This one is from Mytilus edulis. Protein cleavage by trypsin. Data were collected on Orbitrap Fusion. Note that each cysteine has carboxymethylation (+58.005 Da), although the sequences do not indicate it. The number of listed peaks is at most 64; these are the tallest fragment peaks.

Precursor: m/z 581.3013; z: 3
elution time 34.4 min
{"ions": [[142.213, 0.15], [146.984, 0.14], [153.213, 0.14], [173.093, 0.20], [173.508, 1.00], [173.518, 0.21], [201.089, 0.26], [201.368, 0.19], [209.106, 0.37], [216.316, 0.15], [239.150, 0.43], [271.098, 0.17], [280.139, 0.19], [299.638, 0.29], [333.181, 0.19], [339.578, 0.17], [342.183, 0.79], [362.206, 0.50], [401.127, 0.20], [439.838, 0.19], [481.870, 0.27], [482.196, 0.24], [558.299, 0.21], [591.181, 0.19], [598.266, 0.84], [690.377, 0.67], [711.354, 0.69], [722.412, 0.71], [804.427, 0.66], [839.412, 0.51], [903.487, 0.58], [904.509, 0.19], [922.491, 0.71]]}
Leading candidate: AHIM(+15.99)EIQVNGGTISQK (90%)
Intensity explained: 43% | Residues the ladder does not order: A1-H2, I3-E5, G10-I13, S14-K16
Peak labels:
mz,ion
362.21,y3
690.38,y7
804.43,y8
903.49,y9
209.11,b2
598.27,b5
299.64,b5(2+)
711.35,b6
839.41,b7
173.09,y3-NH3(2+)